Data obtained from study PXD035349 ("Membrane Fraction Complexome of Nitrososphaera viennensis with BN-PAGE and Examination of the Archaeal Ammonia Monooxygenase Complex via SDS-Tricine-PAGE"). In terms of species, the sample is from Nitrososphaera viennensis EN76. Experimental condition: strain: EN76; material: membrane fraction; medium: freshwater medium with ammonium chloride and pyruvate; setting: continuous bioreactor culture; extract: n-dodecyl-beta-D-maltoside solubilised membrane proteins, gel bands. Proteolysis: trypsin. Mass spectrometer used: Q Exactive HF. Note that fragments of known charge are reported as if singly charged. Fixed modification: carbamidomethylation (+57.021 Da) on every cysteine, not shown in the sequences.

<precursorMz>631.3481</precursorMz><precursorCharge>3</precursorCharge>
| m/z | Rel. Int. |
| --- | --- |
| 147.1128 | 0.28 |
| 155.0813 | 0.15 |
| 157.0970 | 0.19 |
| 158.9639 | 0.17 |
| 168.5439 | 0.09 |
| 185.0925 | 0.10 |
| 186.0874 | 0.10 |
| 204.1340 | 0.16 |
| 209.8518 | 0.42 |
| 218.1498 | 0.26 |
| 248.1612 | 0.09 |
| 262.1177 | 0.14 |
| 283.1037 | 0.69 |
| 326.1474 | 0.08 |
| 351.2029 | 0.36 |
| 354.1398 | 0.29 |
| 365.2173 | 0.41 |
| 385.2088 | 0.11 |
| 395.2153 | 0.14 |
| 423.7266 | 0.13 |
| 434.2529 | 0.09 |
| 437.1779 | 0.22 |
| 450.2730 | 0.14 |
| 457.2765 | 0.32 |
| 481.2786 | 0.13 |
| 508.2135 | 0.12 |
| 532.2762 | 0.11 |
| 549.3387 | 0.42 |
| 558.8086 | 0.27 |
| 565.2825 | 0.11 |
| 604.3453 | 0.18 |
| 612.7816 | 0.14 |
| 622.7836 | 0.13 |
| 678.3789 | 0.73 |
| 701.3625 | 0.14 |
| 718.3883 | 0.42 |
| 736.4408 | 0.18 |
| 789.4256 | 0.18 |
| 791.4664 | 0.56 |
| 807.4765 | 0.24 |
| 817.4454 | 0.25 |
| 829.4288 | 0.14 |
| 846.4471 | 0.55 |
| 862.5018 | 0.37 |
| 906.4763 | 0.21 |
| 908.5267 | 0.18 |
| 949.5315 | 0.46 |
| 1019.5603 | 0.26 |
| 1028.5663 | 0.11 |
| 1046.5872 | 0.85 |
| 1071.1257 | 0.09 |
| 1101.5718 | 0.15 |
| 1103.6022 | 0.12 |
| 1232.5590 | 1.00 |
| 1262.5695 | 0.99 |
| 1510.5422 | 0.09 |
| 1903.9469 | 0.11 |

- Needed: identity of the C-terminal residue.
  Lysine (K).

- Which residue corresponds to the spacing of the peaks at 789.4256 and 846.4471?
  Spacing 57.0215 -> glycine (G), residue mass 57.0215.

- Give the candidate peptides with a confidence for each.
  1. KTQVFNAGPSAIEALFAK (prob. 0.99)

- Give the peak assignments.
  147.1128 → y1
218.1498 → y2
365.2173 → y3
549.3387 → y5
678.3789 → y6
791.4664 → y7
862.5018 → y8
949.5315 → y9
1046.5872 → y10
1103.6022 → y11
457.2765 → b4
604.3453 → b5
718.3883 → b6
789.4256 → b7
395.2153 → b7²⁺
846.4471 → b8
423.7266 → b8²⁺
1101.5718 → b11
701.3625 → b6-NH3
155.0813 → int. GP
157.0970 → int. PS-CO
185.0925 → int. PS
186.0874 → int. NA
262.1177 → int. FN
385.2088 → int. AIEA

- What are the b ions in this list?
  b4, b5, b6, b7, b8 and b11.

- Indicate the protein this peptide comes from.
  ABC uptake transporter, substrate-binding protein (NVIE_024150, A0A060HND3), residues 87 to 104.

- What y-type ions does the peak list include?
  y1, y2, y3, y5, y6, y7, y8, y9, y10 and y11.

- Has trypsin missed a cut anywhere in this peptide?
  Missed sites: 1, after K1.